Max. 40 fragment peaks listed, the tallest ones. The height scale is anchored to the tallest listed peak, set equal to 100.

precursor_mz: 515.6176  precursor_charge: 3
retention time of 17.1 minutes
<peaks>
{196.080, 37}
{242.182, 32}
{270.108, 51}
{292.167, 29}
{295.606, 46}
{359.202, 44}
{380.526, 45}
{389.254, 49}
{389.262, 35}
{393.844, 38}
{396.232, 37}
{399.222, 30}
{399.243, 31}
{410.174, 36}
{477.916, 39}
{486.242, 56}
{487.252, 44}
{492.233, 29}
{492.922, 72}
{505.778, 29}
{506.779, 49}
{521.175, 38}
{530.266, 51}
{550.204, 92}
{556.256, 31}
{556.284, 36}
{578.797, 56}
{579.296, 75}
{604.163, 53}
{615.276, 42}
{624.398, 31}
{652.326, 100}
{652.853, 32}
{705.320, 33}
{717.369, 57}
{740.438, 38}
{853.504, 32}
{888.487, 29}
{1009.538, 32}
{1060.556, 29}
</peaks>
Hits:
- IKFPGDVAPKTDKE: 0.90
Molecular formula: C70H113N17O22
Precursor error: +4.1 ppm
Matched intensity: 31%
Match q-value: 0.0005
Protein match: 72 kDa type IV collagenase (Mmp2, P33434)
Species: Mus musculus
Measured neutral mass: 1543.831 Da
Order not shown by the fragments: G5-A8, P9-K10, T11-E14
Assignments: 492.233: y4, 717.369: y6, 530.266: y10²⁺, 578.797: y11²⁺, 652.326: y12²⁺, 477.916: y13³⁺, 242.182: b2, 389.254: b3, 270.108: internal PGD, 579.296: y11²⁺ M+1

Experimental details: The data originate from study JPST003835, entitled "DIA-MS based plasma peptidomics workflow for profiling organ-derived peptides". Taxon: Mus musculus. The peptides went into the measurement without being digested by a protease. Measured on timsTOF HT.